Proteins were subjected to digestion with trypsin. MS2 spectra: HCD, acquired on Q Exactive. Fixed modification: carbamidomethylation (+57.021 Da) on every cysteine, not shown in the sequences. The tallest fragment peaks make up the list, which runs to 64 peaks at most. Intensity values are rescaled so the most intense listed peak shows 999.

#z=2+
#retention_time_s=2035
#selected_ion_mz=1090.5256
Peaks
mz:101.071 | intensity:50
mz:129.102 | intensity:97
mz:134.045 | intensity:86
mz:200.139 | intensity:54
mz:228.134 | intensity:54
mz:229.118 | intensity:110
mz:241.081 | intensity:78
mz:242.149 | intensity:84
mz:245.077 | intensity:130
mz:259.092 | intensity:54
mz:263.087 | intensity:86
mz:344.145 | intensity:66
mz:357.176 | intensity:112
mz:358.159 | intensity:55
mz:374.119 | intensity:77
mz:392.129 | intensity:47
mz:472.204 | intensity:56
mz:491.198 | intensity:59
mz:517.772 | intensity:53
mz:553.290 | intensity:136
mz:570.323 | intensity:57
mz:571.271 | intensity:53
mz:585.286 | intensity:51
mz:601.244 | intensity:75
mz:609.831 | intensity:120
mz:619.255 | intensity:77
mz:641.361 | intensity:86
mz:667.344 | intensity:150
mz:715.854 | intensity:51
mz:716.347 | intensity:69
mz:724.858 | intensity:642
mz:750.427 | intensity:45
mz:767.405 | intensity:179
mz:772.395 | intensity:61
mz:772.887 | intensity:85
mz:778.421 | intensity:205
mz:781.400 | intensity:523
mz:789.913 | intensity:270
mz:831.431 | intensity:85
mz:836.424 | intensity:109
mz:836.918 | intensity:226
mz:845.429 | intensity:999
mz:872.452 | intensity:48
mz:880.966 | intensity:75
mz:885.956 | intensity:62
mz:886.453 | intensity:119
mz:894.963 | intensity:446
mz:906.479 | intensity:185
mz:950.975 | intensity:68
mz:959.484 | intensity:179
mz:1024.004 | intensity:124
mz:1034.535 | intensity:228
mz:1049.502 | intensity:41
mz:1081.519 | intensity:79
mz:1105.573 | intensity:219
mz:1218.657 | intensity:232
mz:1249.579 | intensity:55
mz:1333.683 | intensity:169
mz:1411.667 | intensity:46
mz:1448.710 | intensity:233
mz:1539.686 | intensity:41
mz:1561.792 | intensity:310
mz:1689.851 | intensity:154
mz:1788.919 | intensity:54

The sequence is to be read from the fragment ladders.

Precursor record: m/z 1090.5256 | charge 2+ | neutral mass 2179.037 Da.

For the y series, read from the C-terminus and start from water plus a proton (19.018):
y1 134.045: +115.027 = D
y2 263.087: +129.042 = E
y3 392.129: +129.042 = E
y4 491.198: +99.069 = V
y5 619.255: +128.057 = Q
y 1539.686: +920.431 = an unread stretch
MH+ minus the last y ion: 640.36 = an unread stretch

b ladder, starting at 1.007 for a proton, read from the N-terminus:
b2 200.139: +199.132 = perhaps A + K (order unknown)
b 570.323: +370.184 = an unread stretch
b 641.361: +71.038 = A
b 778.421: +137.060 = H
b 906.479: +128.058 = Q
b 1034.535: +128.056 = Q
b 1105.573: +71.038 = A
b 1218.657: +113.084 = L/I
b 1333.683: +115.026 = D
b 1448.710: +115.027 = D
b 1561.792: +113.082 = L/I
b 1689.851: +128.059 = Q
b 1788.919: +99.068 = V
Last b -> MH+ - H2O (whole peptide): 373.11 = an unread stretch

Putting the steps together: {199.132}{370.184}AHQQALDDLQVEED. This is not a full sequence. Leu and Ile weigh the same, so both are written L.

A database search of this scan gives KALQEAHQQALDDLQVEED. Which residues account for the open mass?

KA weighs 199.132, for the gap of 199.132.
LQE weighs 370.185, for the gap of 370.184.
Total: 2179.039 Da calculated, 2179.037 Da from the precursor.

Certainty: very strong, 99%
Peaks accounted for: 134.05 is y1 | 263.09 is y2 | 392.13 is y3 | 491.20 is y4 | 619.26 is y5 | 1539.69 is y13 | 200.14 is b2 | 570.32 is b5 | 641.36 is b6 | 778.42 is b7 | 906.48 is b8 | 1034.54 is b9 | 517.77 is b9++ | 1105.57 is b10 | 553.29 is b10++ | 1218.66 is b11 | 609.83 is b11++ | 1333.68 is b12 | 667.34 is b12++ | 1448.71 is b13 | 724.86 is b13++ | 1561.79 is b14 | 781.40 is b14++ | 1689.85 is b15 | 845.43 is b15++ | 1788.92 is b16 | 894.96 is b16++ | 959.48 is b17++ | 1024.00 is b18++ | 245.08 is y2-H2O | 374.12 is y3-H2O | 601.24 is y5-H2O | 715.85 is b13-H2O++ | 716.35 is b13-NH3++ | 772.40 is b14-H2O++ | 772.89 is b14-NH3++ | 836.42 is b15-H2O++ | 836.92 is b15-NH3++ | 885.96 is b16-H2O++ | 886.45 is b16-NH3++ | 950.98 is b17-NH3++ | 750.43 is a7 | 1081.52 is precursor-H2O++ | 228.13 is QV internal | 229.12 is LD internal | 241.08 is EE-H2O internal | 242.15 is LQ internal | 259.09 is EE internal | 344.15 is LDD internal | 357.18 is DLQ internal | 358.16 is VEE internal | 472.20 is DDLQ internal | 101.07 is imm Q